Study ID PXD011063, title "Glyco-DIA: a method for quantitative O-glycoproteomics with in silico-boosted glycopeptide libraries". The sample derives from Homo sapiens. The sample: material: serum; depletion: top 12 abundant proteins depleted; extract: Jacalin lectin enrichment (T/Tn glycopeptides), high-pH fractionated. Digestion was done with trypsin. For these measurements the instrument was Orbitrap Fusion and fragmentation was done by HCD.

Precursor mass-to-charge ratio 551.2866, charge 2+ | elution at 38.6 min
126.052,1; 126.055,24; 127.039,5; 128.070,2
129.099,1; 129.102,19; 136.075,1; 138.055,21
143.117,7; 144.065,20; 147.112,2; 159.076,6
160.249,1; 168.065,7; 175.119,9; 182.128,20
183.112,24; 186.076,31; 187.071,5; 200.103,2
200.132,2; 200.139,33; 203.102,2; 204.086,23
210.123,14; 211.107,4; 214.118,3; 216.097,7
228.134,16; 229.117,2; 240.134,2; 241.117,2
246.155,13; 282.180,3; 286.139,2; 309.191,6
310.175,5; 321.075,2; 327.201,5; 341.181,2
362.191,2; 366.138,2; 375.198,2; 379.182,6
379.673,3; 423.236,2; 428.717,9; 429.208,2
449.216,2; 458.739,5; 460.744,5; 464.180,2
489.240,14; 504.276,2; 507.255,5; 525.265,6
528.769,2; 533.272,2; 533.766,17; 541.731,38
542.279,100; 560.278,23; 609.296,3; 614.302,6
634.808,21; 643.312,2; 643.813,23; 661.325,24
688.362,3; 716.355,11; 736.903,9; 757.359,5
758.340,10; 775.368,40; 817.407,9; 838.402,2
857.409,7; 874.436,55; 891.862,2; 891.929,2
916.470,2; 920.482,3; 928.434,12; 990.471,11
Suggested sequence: QVVNTANEAR (prob. 99%)
Mods: none | Formula: C44H76N16O17 | Monoisotopic mass: 1100.5574 Da | Error: +1.1 ppm | Backbone bonds with an ion: 8 of 9 | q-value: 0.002 | From protein: Inter-alpha-trypsin inhibitor heavy chain H1 (ITIH1, P19827) | Taxon: Homo sapiens | Observed mass: 1100.559 Da | Residues whose order the peaks leave open: Q1-V2
Peak assignments: 175.119 is y1; 200.139 is a2; 210.123 is b2-H2O; 211.107 is b2-NH3; 214.118 is int. VN; 216.097 is int. NT; 228.134 is b2; 246.155 is y2; 309.191 is b3-H2O; 310.175 is b3-NH3; 327.201 is b3; 375.198 is y3; 379.182 is y7-H2O^2; 379.673 is y7-NH3^2; 423.236 is b4-H2O; 428.717 is y8-H2O^2; 429.208 is y8-NH3^2; 489.240 is y4; 525.265 is b5-NH3; 542.279 is precursor-H2O^2; 560.278 is y5; 643.312 is y6-H2O; 661.325 is y6; 757.359 is y7-H2O; 758.340 is y7-NH3; 775.368 is y7; 838.402 is b8-H2O; 857.409 is y8-NH3; 874.436 is y8